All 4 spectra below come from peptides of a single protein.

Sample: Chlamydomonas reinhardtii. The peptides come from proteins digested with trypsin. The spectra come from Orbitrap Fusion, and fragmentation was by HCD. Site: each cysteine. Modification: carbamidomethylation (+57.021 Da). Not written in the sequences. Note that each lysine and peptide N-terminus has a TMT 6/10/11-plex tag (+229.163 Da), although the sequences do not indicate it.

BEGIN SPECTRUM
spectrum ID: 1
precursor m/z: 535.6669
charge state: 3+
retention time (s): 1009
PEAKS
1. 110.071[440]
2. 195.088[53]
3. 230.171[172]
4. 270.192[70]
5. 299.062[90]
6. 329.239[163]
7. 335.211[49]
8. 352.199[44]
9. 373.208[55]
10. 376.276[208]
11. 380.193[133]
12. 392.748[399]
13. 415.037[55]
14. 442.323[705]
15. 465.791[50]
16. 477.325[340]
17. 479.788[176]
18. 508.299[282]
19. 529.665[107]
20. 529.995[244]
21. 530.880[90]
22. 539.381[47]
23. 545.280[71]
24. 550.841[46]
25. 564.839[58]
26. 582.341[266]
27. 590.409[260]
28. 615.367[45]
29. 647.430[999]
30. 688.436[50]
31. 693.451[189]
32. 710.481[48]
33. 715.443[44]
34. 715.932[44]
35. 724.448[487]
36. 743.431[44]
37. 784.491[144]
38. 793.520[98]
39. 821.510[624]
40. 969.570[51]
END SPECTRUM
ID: VIPPGQHGLTK
Match confidence: high, 99%
Labelled peaks: Imm-H at 110.071, int(HG) at 195.088, intact tag at 230.171, b1 at 329.239, y1 at 376.276, int(PPGQ) at 380.193, y5^2 at 392.748, b2 at 442.323, y2 at 477.325, b7^2 at 479.788, b8^2 at 508.299, precursor-18^3 at 529.665, precursor-17^3 at 529.995, b3 at 539.381, b9^2 at 564.839, y9^2 at 582.341, y3 at 590.409, b10^2 at 615.367, y4 at 647.430, b5 at 693.451, y5 at 784.491, a6 at 793.520, b6 at 821.510, y7 at 969.570

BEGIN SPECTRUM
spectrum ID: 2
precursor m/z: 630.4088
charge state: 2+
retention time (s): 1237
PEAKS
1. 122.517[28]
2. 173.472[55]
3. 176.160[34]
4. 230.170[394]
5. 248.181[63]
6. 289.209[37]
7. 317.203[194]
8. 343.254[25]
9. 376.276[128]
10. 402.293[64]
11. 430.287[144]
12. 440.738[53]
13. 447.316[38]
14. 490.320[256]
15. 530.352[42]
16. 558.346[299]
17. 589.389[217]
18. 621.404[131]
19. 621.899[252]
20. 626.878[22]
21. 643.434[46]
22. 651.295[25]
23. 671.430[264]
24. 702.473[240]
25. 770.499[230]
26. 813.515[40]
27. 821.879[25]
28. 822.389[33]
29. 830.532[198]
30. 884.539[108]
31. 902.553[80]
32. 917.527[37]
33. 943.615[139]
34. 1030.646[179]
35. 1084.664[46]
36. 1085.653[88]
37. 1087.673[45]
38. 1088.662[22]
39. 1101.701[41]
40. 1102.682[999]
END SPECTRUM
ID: SLQLVNK
Match confidence: high, 99%
Labelled peaks: intact tag at 230.170, a1 at 289.209, b1 at 317.203, y1 at 376.276, a2 at 402.293, b2 at 430.287, y2 at 490.320, a3 at 530.352, b3 at 558.346, y3 at 589.389, precursor-18^2 at 621.404, precursor-17^2 at 621.899, a4 at 643.434, b4 at 671.430, y4 at 702.473, b5 at 770.499, y5 at 830.532, b6 at 884.539, y6 at 943.615

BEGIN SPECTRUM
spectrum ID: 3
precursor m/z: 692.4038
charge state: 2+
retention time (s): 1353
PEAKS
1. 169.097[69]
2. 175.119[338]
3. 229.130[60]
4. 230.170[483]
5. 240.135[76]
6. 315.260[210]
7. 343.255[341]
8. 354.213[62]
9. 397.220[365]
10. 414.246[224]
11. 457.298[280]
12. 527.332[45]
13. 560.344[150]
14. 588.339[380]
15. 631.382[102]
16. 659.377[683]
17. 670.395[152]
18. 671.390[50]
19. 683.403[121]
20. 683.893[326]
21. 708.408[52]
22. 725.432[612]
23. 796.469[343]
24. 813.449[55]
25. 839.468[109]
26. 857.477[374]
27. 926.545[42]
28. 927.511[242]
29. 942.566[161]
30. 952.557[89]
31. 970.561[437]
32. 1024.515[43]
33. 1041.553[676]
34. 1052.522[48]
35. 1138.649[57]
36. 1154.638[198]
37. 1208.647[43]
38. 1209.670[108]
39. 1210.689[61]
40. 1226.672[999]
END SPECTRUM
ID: LNMAPTIPAAR
Match confidence: high, 99%
Labelled peaks: int(AP) at 169.097, y1 at 175.119, y2-17 at 229.130, intact tag at 230.170, int(PAA) at 240.135, a1 at 315.260, b1 at 343.255, y7-18^2 at 354.213, y4-17 at 397.220, y4 at 414.246, b2 at 457.298, y5 at 527.332, a3 at 560.344, b3 at 588.339, a4 at 631.382, b4 at 659.377, precursor-18^2 at 683.403, precursor-17^2 at 683.893, y7-17 at 708.408, y7 at 725.432, y8 at 796.469, b6-18 at 839.468, b6 at 857.477, y9 at 927.511, a7 at 942.566, b7-18 at 952.557, b7 at 970.561, y10 at 1041.553, b9 at 1138.649

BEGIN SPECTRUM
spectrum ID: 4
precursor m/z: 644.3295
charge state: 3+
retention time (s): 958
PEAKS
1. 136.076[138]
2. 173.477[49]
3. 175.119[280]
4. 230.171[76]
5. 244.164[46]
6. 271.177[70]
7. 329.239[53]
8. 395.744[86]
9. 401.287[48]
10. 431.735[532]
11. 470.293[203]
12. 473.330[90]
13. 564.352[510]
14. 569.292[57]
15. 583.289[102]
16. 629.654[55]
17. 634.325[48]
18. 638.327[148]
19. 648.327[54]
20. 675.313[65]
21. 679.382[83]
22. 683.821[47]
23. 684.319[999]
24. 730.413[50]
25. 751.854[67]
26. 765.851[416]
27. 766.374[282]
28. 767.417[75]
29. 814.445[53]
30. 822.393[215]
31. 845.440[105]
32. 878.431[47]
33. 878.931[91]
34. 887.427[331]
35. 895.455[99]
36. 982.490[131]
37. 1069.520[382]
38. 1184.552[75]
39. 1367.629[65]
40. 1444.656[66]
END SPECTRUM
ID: TRPYDSSESDYLIR
Match confidence: high, 99%
Labelled peaks: Imm-Y at 136.076, y1 at 175.119, intact tag at 230.171, b2^2 at 244.164, y2-17 at 271.177, y3 at 401.287, b5^2 at 431.735, b2-17 at 470.293, y4 at 564.352, b8^2 at 583.289, precursor-18^3 at 638.327, b10-18^2 at 675.313, y5 at 679.382, b10^2 at 684.319, b4-17 at 730.413, b11^2 at 765.851, b12^2 at 822.393, b5-17 at 845.440, y7-17 at 878.431, b13^2 at 878.931, y7 at 895.455, y8 at 982.490, y9 at 1069.520, y10 at 1184.552, b10 at 1367.629, y12 at 1444.656

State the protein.
Small ribosomal subunit protein uS4c (rps4, P48270).

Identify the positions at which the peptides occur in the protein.
VIPPGQHGLTK (41-51), TRPYDSSESDYLIR (55-68), LNMAPTIPAAR (119-129), SLQLVNK (165-171).

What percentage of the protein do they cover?
Of the 257 residues in the protein, the peptides cover 43, or 17%.